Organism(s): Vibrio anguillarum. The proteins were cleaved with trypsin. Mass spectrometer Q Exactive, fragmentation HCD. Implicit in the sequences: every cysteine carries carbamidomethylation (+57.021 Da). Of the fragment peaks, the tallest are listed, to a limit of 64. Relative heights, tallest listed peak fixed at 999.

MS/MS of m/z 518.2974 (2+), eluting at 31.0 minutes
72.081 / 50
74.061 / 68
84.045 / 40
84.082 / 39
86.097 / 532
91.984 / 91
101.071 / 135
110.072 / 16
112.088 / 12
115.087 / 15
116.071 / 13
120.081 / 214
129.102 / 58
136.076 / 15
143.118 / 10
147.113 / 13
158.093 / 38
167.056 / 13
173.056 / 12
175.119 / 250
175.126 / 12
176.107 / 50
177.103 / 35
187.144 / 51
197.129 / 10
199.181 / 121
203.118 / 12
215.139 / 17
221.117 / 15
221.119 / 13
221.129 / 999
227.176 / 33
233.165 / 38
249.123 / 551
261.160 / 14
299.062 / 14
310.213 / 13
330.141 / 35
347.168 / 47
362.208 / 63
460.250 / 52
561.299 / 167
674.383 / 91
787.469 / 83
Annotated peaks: 221.129 -> a2; 249.123 -> b2; 86.097 -> Imm-L/I; 175.119 -> y1; 120.081 -> Imm-F; 561.299 -> y5; 199.181 -> internal LI-CO; 674.383 -> y6; 787.469 -> y7; 74.061 -> a1; 362.208 -> b3; 460.250 -> y4; 187.144 -> internal IT-CO; 347.168 -> y3; 158.093 -> y1-NH3; 233.165 -> internal FL-CO; 330.141 -> y3-NH3; 227.176 -> internal LI; 215.139 -> internal IT; 261.160 -> internal FL; 173.056 -> internal GD; 112.088 -> Imm-R-NH3; 197.129 -> internal IT-H2O
Candidate peptides:
- TFLITIGDR - near certain, 99%
Modified residues: none
Elemental formula: C47H78N12O14
Error: +4.1 ppm
Bond coverage: 6 of 8
Taxon: Vibrio anguillarum
Order not fixed by the main ion series: T1-F2, G7-D8